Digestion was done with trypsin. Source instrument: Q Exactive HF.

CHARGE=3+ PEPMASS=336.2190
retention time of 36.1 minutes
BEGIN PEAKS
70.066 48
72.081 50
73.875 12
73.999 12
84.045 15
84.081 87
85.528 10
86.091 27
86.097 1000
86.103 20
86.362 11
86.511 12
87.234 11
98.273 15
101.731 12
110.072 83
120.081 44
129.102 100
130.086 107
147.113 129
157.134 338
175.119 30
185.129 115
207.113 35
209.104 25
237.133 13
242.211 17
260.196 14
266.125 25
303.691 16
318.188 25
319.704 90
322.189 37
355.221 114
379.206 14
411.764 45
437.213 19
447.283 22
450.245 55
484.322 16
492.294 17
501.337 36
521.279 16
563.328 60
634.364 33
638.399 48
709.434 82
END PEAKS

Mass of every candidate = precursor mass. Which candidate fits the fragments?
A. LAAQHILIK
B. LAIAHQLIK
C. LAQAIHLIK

Final answer: B, LAIAHQLIK. Tally of matched b and y ions: 7 for A, 11 for B and 6 for C.

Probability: 99%
Ions assigned: y1 at 147.113, y2 at 260.196, y4 at 501.337, y5 at 638.399, y5(2+) at 319.704, y6 at 709.434, y6(2+) at 355.221, y7(2+) at 411.764, y8(2+) at 447.283, b2 at 185.129, b6 at 634.364, y1-H2O at 129.102, y1-NH3 at 130.086, y4-NH3 at 484.322, a2 at 157.134, internal AH at 209.104, internal HQ at 266.125, internal IAH at 322.189, internal HQL at 379.206, internal IAHQ at 450.245, internal HQLI at 492.294, imm. Q-NH3 at 84.045, imm. K-NH3 at 84.081, imm. L/I at 86.097, imm. H at 110.072